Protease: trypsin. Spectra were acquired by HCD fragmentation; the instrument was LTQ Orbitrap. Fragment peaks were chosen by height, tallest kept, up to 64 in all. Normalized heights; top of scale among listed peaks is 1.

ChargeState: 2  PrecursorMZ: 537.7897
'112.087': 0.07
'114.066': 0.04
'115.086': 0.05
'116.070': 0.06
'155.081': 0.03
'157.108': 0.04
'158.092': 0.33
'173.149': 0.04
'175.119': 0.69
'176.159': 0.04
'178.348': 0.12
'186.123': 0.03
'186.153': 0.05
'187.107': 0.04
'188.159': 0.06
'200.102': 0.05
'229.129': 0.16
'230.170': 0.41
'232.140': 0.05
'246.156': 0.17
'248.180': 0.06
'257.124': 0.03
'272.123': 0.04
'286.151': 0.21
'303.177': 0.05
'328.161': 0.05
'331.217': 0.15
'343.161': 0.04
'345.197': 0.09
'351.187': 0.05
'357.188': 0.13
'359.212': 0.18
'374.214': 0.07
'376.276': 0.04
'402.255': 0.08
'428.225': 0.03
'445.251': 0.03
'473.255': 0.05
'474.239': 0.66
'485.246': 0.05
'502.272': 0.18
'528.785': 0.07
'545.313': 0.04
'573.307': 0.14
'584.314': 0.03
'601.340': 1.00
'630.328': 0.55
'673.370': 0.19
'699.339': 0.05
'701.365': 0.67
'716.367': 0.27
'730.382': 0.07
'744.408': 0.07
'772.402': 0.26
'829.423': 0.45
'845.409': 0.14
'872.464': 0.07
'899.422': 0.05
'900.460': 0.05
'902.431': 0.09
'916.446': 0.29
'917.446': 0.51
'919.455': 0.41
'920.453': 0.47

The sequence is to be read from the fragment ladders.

The precursor appears at m/z 537.7897 with charge 2+; its neutral mass is 1073.565 Da.

y ladder as read from the C-terminus, with water plus a proton (19.018) as the base:
y1 175.119: +156.101 = R
y2 246.156: +71.037 = A
y3 303.177: +57.021 = G
y4 374.214: +71.037 = A
y5 445.251: +71.037 = A
y6 502.272: +57.021 = G
y7 601.340: +99.068 = V
y8 716.367: +115.027 = D
Final y -> MH+: 358.21 = E with the terminal +229.16

From the N-terminus, the b series, with one proton (1.007) as its origin:
b1 359.212: +358.205 = E with the terminal +229.16
b2 474.239: +115.027 = D
b3 573.307: +99.068 = V
b4 630.328: +57.021 = G
b5 701.365: +71.037 = A
b6 772.402: +71.037 = A
b7 829.423: +57.021 = G
b8 900.460: +71.037 = A
From: last b ion; to: whole peptide (MH+ - H2O); difference: 156.10 = R

The peptide matched here is [+229.1629]-EDVGAAGAR; its mass is calculated as 1073.567 Da.

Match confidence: very strong
Peak assignments: 112.087 -> imm(R-NH3), 157.108 -> y1-H2O, 158.092 -> y1-NH3, 175.119 -> y1, 200.102 -> internal GAA, 229.129 -> y2-NH3, 230.170 -> tag ion, 246.156 -> y2, 257.124 -> internal GAAG, 272.123 -> internal DVG, 286.151 -> y3-NH3, 303.177 -> y3, 331.217 -> a1, 343.161 -> internal DVGA, 357.188 -> y4-NH3, 359.212 -> b1, 374.214 -> y4, 428.225 -> y5-NH3, 445.251 -> y5, 474.239 -> b2, 485.246 -> y6-NH3, 502.272 -> y6, 528.785 -> p-H2O 2+, 545.313 -> a3, 573.307 -> b3, 584.314 -> y7-NH3, 601.340 -> y7, 630.328 -> b4, 673.370 -> a5, 699.339 -> y8-NH3, 701.365 -> b5, 716.367 -> y8, 744.408 -> a6, 772.402 -> b6, 829.423 -> b7, 872.464 -> a8, 900.460 -> b8